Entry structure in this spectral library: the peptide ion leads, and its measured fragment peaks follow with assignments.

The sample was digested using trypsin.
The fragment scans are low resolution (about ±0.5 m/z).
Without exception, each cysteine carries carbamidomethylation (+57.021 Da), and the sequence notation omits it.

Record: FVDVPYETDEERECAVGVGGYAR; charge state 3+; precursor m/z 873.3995
[362.19,5] <b_3>
[433.24,3] <a_4>
[461.30,2] <b_4>
[679.44,2] <y_7>
[720.24,3] <y_19+++>
[753.25,3] <y_20+++>
[777.10,2]
[885.19,2]
[921.17,1]
[949.74,2]
[970.83,2]
[975.60,2]
[1031.51,2]
[1048.91,1]
[1070.89,2]
[1079.79,100] <y_19++>
[1080.61,7]
[1129.28,5] <y_20++>
[1138.72,2] <y_11>
[1186.85,29] <y_21++>
[1187.63,1]
[1236.48,1]
[1301.75,2]
Conf.: 99%